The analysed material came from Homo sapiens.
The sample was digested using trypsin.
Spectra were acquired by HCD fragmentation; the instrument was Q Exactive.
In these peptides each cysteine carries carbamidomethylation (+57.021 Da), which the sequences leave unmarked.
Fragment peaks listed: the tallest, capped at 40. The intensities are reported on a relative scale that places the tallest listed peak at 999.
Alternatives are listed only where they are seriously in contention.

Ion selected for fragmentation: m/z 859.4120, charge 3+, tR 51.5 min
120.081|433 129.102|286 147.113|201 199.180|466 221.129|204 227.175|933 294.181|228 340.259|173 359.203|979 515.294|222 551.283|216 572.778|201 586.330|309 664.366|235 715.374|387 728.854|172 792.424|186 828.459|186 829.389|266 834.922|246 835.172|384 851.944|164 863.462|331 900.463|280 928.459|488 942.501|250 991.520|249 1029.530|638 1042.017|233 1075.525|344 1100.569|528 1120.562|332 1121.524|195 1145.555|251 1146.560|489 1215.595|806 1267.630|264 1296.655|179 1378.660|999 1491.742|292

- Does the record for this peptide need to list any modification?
  Yes, the peptide has oxidation on M12.

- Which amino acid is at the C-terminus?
  Lysine (K).

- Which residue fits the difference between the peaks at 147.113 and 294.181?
  The step is 147.068; phenylalanine (F) has residue mass 147.068 and matches it.

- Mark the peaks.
  147.113 y1+
294.181 y2+
551.283 y4+
664.366 y5+
792.424 y6+
863.462 y7+
991.520 y8+
1120.562 y9+
1267.630 y10+
829.389 b8+
928.459 b9+
1075.525 b10+
129.102 y1-H2O+
572.778 b11-H2O++
900.463 a9+
120.081 Imm-F

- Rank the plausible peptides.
  QAQRGSSNVFSM[Oxidation]FEQAQIQEFK (99%)